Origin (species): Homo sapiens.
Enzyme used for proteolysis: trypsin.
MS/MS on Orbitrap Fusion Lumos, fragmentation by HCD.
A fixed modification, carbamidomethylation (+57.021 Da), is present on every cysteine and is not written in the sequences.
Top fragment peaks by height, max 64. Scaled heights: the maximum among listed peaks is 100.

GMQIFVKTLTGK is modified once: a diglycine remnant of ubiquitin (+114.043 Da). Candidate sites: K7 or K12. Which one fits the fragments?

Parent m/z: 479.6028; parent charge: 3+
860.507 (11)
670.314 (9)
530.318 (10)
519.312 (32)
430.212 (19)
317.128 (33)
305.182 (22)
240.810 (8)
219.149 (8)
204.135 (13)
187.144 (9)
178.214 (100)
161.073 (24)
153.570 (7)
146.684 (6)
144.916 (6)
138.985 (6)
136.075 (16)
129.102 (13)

Checked against y2 at 204.135, y3 at 305.182 and y5 at 519.312: K7 fits, no fit for K12. The peptide is GMQIFVK[GG]TLTGK, with the modification on K7.

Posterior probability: 0.99
Peak annotations: 129.102 -> y1-H2O | 161.073 -> a2 | 204.135 -> y2 | 305.182 -> y3 | 317.128 -> b3 | 430.212 -> b4 | 519.312 -> y5 | 860.507 -> y7